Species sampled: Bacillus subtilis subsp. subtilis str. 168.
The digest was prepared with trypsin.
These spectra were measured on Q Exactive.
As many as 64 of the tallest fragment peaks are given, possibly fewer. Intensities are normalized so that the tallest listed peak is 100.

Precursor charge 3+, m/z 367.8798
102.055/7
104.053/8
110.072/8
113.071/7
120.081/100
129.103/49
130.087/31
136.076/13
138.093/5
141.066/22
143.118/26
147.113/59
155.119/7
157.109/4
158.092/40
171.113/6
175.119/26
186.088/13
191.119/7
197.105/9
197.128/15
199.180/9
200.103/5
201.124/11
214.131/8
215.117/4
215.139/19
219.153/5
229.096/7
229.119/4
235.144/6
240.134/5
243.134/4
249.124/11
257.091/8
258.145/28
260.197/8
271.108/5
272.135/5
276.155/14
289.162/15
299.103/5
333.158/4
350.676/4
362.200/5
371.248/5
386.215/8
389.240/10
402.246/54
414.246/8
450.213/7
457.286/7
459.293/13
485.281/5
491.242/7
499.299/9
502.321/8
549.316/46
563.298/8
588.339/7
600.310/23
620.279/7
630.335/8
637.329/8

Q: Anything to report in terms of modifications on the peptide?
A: Yes. What should be reported: deamidation on Q9.

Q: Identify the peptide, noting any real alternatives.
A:
- GRVTADLIQ(+0.98)K (confident)

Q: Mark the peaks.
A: 147.11 [y1], 276.16 [y2], 389.24 [y3], 502.32 [y4], 214.13 [b2], 414.25 [b4], 485.28 [b5], 600.31 [b6], 129.10 [y1-18], 130.09 [y1-17], 258.15 [y2-18], 386.22 [y7-18^2], 197.11 [b2-17], 457.29 [a5]